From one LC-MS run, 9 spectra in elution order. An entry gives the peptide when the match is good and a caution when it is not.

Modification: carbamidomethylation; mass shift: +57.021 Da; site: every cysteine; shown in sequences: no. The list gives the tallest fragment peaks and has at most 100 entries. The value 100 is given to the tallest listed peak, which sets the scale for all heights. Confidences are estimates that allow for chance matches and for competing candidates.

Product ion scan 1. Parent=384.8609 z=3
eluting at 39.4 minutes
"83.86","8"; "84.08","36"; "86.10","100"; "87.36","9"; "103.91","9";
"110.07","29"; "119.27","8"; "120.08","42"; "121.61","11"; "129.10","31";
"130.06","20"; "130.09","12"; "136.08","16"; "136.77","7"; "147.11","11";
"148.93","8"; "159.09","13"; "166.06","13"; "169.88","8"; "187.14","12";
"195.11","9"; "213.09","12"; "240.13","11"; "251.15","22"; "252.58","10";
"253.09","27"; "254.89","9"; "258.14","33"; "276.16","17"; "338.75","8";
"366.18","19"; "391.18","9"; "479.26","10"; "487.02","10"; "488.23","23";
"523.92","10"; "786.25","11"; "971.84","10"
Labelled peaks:
147.11  y1
276.16  y2
391.18  y3
488.23  y4
479.26  b4
240.13  b4++
129.10  y1-H2O
130.09  y1-NH3
258.14  y2-H2O
213.09  int(PD)
251.15  int(LH)
253.09  int(HD)
366.18  int(LHD)
84.08  Imm-K-NH3
86.10  Imm-L/I
110.07  Imm-H
159.09  Imm-W
Putative peptide: ILHDWPDEK [0.99]
Mods: none
Monoisotopic mass: 1151.5611 Da
Residues the ladder does not order: I1-D4

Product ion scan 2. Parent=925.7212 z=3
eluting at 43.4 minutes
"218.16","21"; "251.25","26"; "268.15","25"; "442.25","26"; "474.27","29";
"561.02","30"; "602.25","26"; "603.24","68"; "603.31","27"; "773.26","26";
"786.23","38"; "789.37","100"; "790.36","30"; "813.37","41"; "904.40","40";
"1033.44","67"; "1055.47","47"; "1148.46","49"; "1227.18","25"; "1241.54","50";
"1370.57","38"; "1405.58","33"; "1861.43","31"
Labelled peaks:
474.27  y4
603.31  y5
789.37  y7
904.40  y8
1033.44  y9
1148.46  y10
1405.58  y12
603.24  b5
813.37  b7
1055.47  b9
1241.54  b11
1370.57  b12
Putative peptide: DSDREPLNQGEEEQDEDGEEEAVR [0.90]
Mods: none
Monoisotopic mass: 2774.1387 Da
Residues the ladder does not order: D1-E5, P6-L7, N8-Q9, G10-E11, E13-Q14, G18-E19, E21-R24

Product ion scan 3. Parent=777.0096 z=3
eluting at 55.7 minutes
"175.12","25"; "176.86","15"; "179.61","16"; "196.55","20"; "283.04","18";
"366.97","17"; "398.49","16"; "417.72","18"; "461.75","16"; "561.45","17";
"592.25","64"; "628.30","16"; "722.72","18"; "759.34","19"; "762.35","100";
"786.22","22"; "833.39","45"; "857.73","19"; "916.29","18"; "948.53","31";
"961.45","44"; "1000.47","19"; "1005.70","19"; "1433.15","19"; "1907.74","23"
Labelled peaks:
175.12  y1
592.25  y5
762.35  y7
833.39  y8
961.45  y9
628.30  b5
759.34  b6
Putative peptide: VRENEMCTNSFQAGIGACER [0.90]
Mods: only the fixed ones
Monoisotopic mass: 2328.0045 Da
Residues the ladder does not order: V1-E5, C7-F11, G14-I15, G16-E19

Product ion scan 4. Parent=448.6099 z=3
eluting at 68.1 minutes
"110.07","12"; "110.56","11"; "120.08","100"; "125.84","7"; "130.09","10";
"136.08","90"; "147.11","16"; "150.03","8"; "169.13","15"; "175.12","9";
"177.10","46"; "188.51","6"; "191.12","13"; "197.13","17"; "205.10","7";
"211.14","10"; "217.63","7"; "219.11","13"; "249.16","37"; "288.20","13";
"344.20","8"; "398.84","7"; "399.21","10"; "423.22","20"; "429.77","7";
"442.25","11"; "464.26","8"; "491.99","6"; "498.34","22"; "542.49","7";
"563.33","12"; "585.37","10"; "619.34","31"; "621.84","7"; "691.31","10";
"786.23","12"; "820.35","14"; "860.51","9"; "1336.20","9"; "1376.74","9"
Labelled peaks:
175.12  y1
288.20  y2
498.34  y4
585.37  y5
464.26  b5
563.33  b6
110.07  Imm-H
Putative peptide: GAVHVVPVSPILR [0.90]
Mods: none
Monoisotopic mass: 1342.8085 Da
Residues the ladder does not order: G1-V5, P7-V8, P10-I11

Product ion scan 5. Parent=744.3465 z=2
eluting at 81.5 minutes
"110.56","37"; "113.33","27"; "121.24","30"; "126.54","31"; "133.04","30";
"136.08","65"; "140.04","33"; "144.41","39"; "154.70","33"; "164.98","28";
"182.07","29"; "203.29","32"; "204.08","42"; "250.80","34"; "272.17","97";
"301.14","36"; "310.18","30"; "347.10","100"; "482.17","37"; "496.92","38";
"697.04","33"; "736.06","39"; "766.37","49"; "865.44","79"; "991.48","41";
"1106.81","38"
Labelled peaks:
766.37  y7
865.44  y8
347.10  b3
133.04  a1
204.08  a2
136.08  Imm-Y
Putative peptide: CADYLVTGTWSSK [0.90]
Mods: only the fixed ones
Monoisotopic mass: 1486.6762 Da
Residues the ladder does not order: C1-D3, Y4-L5, T7-K13

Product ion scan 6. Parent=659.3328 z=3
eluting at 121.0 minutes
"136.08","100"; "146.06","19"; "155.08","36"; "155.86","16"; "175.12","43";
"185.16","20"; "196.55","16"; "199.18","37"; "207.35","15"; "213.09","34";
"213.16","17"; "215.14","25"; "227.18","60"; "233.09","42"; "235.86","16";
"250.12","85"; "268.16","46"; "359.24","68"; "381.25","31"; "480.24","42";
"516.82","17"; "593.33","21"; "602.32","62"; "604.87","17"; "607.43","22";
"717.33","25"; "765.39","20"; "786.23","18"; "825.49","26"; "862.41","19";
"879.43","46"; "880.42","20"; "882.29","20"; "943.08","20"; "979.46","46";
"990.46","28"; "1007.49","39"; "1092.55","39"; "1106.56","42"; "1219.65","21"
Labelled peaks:
175.12  y1
359.24  y3
602.32  y6
765.39  y7
879.43  y8
1007.49  y9
1106.56  y10
1219.65  y11
862.41  y8-NH3
990.46  y9-NH3
250.12  a2
155.08  int(PG)
185.16  int(IV-CO)
199.18  int(LI-CO)
213.09  int(PD)
213.16  int(IV)
227.18  int(LI)
268.16  int(PGL)
381.25  int(PGLI)
480.24  int(PDPGL)
593.33  int(PDPGLI)
136.08  Imm-Y
Putative peptide: NYPDPGLIVQNYGADALR [0.90]
Mods: none
Monoisotopic mass: 1974.9799 Da
Residues the ladder does not order: N1-L7, G13-D15, A16-L17

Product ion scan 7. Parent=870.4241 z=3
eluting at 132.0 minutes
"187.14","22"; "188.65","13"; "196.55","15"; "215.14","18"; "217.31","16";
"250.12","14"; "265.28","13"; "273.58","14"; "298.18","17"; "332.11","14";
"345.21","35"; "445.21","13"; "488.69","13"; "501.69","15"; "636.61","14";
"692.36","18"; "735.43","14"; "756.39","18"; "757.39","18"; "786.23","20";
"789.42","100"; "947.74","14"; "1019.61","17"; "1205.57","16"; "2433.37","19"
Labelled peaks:
345.21  y3
692.36  y6
789.42  y7
1205.57  y13
215.14  b2
298.18  b3-H2O
187.14  a2
332.11  int(EDS)
445.21  int(PPSY)
Putative peptide: TLTLTDFLAEDSPGGGSSAPPSYPTK [0.60]; other [0.40]

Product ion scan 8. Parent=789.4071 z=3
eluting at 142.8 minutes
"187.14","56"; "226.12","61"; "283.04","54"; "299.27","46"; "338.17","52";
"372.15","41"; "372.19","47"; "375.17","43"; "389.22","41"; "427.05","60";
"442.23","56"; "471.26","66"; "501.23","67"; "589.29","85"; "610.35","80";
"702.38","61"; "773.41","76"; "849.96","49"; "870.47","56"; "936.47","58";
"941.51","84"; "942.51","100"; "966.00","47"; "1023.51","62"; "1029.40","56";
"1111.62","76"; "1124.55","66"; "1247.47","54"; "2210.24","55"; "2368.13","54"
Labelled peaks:
589.29  y5
702.38  y6
773.41  y7
936.47  y8
1023.51  y9
1124.55  y10
610.35  b6
870.47  b8
941.51  b9
1111.62  b11
372.19  y3-H2O
501.23  y4-NH3
372.15  int(QEN)
442.23  int(LAQE)
Putative peptide: LPALTNPYAVAMTSYALAQENK [0.90]
Mods: none
Monoisotopic mass: 2365.1988 Da
Residues the ladder does not order: L1-N6, P7-Y8, V10-A11, A18-K22

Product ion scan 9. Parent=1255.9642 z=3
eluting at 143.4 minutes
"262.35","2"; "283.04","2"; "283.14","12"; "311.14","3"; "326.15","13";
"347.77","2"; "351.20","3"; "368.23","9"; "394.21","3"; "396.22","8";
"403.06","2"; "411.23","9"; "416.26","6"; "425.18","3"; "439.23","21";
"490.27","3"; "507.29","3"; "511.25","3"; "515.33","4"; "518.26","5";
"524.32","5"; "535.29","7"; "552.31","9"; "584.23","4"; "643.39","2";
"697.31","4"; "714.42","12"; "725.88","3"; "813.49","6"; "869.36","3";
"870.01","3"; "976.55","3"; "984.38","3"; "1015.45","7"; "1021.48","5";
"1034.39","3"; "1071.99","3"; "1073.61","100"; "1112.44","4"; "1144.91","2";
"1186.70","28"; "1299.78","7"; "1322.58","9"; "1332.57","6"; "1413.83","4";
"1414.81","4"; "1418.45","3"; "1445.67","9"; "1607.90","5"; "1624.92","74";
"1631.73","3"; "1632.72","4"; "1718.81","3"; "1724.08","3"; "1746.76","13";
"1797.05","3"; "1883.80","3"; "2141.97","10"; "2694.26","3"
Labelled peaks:
416.26  y4
515.33  y5
643.39  y6
714.42  y7
813.49  y8
976.55  y9
1073.61  y10
1186.70  y11
1299.78  y12
1413.83  y13
1624.92  y15
311.14  b2
425.18  b3
1332.57  b12
1445.67  b13
1631.73  b15
1746.76  b16
2141.97  b20
1607.90  y15-NH3
283.14  a2
326.15  int(PNN)
396.22  int(PQGI)
439.23  int(IPNN)
552.31  int(PNNLL)
Putative peptide: YFNPIGAHCSGQIGEDPQGIPNNLLPYVAQVAIGR [0.99]
Mods: only the fixed ones
Monoisotopic mass: 3764.8733 Da
Residues the ladder does not order: Y1-F2, P4-Q12, G14-E15, P17-I20, P21-N22, A32-R35

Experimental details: Derived from Sparus aurata. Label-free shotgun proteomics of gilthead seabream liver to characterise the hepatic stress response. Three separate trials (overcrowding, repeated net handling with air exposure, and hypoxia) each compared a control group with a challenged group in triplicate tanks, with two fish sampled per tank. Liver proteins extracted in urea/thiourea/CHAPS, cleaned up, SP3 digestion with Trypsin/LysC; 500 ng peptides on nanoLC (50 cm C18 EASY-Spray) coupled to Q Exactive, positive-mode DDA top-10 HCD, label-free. Digestion was done with trypsin. Instrument = Q Exactive.